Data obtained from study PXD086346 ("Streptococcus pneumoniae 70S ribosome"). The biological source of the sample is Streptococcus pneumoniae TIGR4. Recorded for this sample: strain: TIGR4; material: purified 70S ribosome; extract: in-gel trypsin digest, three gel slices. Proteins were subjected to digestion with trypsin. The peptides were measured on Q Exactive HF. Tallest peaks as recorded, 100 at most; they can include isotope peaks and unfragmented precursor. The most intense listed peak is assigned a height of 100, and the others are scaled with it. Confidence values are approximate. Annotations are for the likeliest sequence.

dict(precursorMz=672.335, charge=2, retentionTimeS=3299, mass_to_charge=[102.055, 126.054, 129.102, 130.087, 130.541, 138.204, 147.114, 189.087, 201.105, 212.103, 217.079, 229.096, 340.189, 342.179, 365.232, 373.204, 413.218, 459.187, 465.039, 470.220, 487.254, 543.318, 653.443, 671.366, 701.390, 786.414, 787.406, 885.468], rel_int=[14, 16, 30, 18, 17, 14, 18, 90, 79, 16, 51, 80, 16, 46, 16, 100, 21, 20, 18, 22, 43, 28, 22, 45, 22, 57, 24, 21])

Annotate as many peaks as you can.
y1 +K (147.114); y3 +PE (373.204); y4 +N (487.254); y6 +WL (786.414); y7 +V (885.468); b2 +SE (217.079); b5 +GNA (459.187); y1-H2O (129.102); y1-NH3 (130.087); y4-NH3 (470.220); a2 (189.087); internal-NP (212.103); internal-GNAV (342.179); Imm-E (102.055)

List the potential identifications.
SEGNAVWLNPEK (prob. 99%)

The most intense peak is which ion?
m/z 373.204 is labelled y3, which refers to the last 3 residues (PEK), charge 1+.